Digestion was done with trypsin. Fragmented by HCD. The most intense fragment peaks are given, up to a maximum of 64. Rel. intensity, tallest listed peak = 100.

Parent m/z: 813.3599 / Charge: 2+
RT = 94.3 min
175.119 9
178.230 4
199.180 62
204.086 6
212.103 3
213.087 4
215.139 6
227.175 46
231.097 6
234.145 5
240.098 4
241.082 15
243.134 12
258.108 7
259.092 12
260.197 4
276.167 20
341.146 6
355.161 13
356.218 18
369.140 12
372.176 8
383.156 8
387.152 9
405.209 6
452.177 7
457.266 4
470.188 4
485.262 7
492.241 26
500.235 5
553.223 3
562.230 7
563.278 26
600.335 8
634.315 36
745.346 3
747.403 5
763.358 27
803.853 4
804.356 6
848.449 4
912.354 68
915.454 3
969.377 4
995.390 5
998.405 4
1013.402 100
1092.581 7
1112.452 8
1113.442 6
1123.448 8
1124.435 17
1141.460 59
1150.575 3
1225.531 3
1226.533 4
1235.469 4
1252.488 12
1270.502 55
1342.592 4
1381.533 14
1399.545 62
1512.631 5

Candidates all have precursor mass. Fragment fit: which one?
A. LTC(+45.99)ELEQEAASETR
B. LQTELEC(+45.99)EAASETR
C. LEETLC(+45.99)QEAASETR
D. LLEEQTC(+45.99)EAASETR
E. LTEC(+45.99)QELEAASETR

D, i.e. LLEEQTC(+45.99)EAASETR. b and y ions matched in the spectrum: 9 for A, 9 for B, 10 for C, 16 for D and 9 for E.

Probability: 0.99
Interpreted peaks:
  175.119 y1
  276.167 y2
  405.209 y3
  492.241 y4
  563.278 y5
  634.315 y6
  763.358 y7
  912.354 y8
  1013.402 y9
  1141.460 y10
  1270.502 y11
  1399.545 y12
  1512.631 y13
  227.175 b2
  356.218 b3
  485.262 b4
  745.346 y7-H2O
  995.390 y9-H2O
  1123.448 y10-H2O
  1124.435 y10-NH3
  562.230 y10-H2O++
  1252.488 y11-H2O
  1381.533 y12-H2O
  199.180 a2
  457.266 a4
  804.356 p-H2O++
  213.087 int. ET-H2O
  215.139 int. LE-CO
  231.097 int. ET
  240.098 int. EQ-H2O
  241.082 int. EE-H2O
  243.134 int. LE
  258.108 int. EQ
  259.092 int. EE
  369.140 int. EEQ-H2O
  372.176 int. LEE
  387.152 int. EEQ
  500.235 int. LEEQ